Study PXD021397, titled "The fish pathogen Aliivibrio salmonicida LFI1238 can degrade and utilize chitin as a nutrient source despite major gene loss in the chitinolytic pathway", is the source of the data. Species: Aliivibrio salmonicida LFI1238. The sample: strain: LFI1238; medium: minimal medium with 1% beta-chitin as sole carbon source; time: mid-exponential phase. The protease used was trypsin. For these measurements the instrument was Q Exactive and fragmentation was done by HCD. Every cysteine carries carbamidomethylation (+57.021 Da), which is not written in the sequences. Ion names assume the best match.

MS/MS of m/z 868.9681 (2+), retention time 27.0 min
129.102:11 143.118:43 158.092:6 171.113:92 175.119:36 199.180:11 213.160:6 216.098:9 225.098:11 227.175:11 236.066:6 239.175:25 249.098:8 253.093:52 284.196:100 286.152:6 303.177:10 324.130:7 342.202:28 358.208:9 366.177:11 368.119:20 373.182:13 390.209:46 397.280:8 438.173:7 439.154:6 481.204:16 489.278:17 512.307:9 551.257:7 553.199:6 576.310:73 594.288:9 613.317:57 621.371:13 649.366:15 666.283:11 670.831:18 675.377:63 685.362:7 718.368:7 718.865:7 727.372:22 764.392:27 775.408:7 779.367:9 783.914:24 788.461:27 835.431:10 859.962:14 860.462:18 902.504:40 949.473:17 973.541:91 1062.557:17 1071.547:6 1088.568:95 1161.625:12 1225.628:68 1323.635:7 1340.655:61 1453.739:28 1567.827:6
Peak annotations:
  175.119 y1
  303.177 y2
  390.209 y3
  489.278 y4
  576.310 y5
  675.377 y6
  788.461 y7
  902.504 y8
  973.541 y9
  1088.568 y10
  1225.628 y11
  613.317 y11 2+
  1340.655 y12
  670.831 y12 2+
  1453.739 y13
  727.372 y13 2+
  783.914 y14 2+
  171.113 b2
  284.196 b3
  397.280 b4
  512.307 b5
  649.366 b6
  764.392 b7
  835.431 b8
  949.473 b9
  1062.557 b10
  1161.625 b11
  158.092 y1-NH3
  286.152 y2-NH3
  373.182 y3-NH3
  1071.547 y10-NH3
  1323.635 y12-NH3
  718.368 y13-H2O 2+
  718.865 y13-NH3 2+
  775.408 y14-NH3 2+
  143.118 a2
  621.371 a6
  859.962 precursor-H2O 2+
  860.462 precursor-NH3 2+
  199.180 IL-CO internal
  213.160 VI internal
  216.098 SQ internal
  225.098 DH-CO internal
  227.175 IL internal
  253.093 DH internal
  324.130 HDA internal
  342.202 ILD internal
  366.177 LDH internal
  368.119 DHD internal
  438.173 HDAN internal
  439.154 DHDA internal
  481.204 LDHD internal
Possible peptides:
  AVILDHDANIVSVSQR	99%
Modifications: none; Formula: C74H125N23O25; Calculated monoisotopic mass: 1735.9217 Da; Cleavages seen: 14 of 15; Source protein: Glycerol kinase (glpK, B6ER09); Residues: 19-34; Organism: Aliivibrio salmonicida